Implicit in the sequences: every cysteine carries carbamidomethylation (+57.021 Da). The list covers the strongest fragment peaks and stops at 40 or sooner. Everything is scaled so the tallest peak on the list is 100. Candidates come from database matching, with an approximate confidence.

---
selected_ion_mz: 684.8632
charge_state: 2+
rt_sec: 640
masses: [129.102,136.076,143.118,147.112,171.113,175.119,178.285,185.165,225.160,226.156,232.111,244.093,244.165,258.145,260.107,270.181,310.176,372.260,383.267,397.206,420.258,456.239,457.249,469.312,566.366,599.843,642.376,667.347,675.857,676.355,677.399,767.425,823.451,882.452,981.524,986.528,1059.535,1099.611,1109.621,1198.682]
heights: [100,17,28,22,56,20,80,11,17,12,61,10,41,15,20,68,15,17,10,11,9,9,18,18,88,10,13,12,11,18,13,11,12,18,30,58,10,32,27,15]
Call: CVKVDLSEKYK
Match probability: 0.99
Next best: none in contention
Molecular formula: C60H101N15O19S; Calculated mass: 1367.7119 Da; Precursor error: -0.0 ppm; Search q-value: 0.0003; Order not fixed by the main ion series: C1-V2, L6-K9
Peaks accounted for: 129.102 = y1-H2O, 136.076 = imm Y, 147.112 = y1, 232.111 = a2, 260.107 = b2, 310.176 = y2, 420.258 = y3-H2O, 675.857 = prec-H2O 2+, 676.355 = prec-NH3 2+, 767.425 = y6, 882.452 = y7, 981.524 = y8, 1059.535 = b9, 1109.621 = y9
Probable co-eluting peptide: AVVIYQEPPPKK, charge 2, m/z 684.90; its peaks: 171.113 = b2, 270.181 = b3, 372.260 = y3, 383.267 = b4, 469.312 = y4, 566.366 = y5, 986.528 = y8, 1099.611 = y9, 1198.682 = y10

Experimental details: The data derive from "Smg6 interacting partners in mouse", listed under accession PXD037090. The biological material was derived from Mus musculus. enzyme=trypsin. The mass spectrometer used was LTQ Orbitrap Elite, with HCD as the fragmentation method.